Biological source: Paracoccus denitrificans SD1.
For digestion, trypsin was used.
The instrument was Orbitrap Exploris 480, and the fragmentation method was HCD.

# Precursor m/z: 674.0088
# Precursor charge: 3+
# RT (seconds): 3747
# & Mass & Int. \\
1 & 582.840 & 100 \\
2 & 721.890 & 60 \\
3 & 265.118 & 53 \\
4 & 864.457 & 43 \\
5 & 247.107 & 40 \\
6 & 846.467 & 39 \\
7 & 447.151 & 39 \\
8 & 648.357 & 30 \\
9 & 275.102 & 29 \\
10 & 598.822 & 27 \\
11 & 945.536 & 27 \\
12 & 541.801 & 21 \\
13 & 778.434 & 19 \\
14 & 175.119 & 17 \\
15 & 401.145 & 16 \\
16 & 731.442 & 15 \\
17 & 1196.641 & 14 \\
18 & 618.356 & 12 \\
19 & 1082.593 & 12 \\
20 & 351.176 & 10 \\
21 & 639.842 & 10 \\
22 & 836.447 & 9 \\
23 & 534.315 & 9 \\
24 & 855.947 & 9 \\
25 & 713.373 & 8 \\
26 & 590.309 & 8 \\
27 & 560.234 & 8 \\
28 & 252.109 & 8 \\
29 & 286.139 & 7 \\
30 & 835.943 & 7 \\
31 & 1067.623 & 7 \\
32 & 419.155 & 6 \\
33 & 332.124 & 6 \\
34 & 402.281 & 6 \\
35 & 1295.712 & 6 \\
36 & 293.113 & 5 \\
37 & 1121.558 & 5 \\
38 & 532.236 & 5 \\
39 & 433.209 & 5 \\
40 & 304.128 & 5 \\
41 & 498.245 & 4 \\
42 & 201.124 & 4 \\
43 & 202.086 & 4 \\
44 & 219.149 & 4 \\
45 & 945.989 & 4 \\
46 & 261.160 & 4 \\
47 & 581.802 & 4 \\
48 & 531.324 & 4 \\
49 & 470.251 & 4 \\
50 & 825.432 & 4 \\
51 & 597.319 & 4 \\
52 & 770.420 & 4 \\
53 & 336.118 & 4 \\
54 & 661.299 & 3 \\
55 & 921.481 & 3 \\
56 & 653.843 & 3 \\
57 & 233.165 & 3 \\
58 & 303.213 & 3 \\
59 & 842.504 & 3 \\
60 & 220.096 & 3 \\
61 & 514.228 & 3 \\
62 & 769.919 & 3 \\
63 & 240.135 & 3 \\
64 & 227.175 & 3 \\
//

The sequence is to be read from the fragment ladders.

Charge 3+ and m/z 674.0088 put the neutral mass of the precursor at 2019.005 Da.

With water plus a proton (19.018) as the starting point, the y ladder from the C-terminus reads:
y1 175.119: +156.101 = R
y2 303.213: +128.094 = K
y3 402.281: +99.068 = V
y4 531.324: +129.043 = E
y5 618.356: +87.032 = S
y6 731.442: +113.086 = L/I
y7 846.467: +115.025 = D
y8 945.536: +99.069 = V
y9 1082.593: +137.057 = H
y10 1196.641: +114.048 = N
y11 1295.712: +99.071 = V
Mass difference, last y ion to MH+: 724.30 = a gap (residues unknown)

That gives (724.30 Da)VNHVDLSEVKR; these steps do not settle the rest. I and L are not distinguished.

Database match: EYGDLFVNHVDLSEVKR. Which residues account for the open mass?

724.30 Da is EYGDLF, whose residues add up to 724.307.
Total: 2019.006 Da calculated, 2019.005 Da from the precursor.

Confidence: confident, 99%
Fragment assignments: 175.119 = y1; 201.124 = internal LS; 233.165 = internal LF-CO; 252.109 = internal NH; 261.160 = internal LF; 265.118 = a2; 275.102 = b2-H2O; 286.139 = internal GDL; 293.113 = b2; 303.213 = y2; 332.124 = b3-H2O; 336.118 = internal YGD; 351.176 = internal VNH; 402.281 = y3; 433.209 = internal GDLF; 447.151 = b4-H2O; 498.245 = internal FVNH; 531.324 = y4; 541.801 = y9^2; 560.234 = b5-H2O; 590.309 = y10-NH3^2; 598.822 = y10^2; 618.356 = y5; 639.842 = y11-NH3^2; 648.357 = y11^2; 713.373 = y12-NH3^2; 721.890 = y12^2; 731.442 = y6; 769.919 = y13-NH3^2; 770.420 = y13-NH3^2 13C; 778.434 = y13^2; 835.943 = y14^2; 836.447 = y14^2 13C; 846.467 = y7; 855.947 = y15-NH3^2; 864.457 = y15^2; 945.536 = y8; 945.989 = y16^2; 1082.593 = y9; 1196.641 = y10; 1295.712 = y11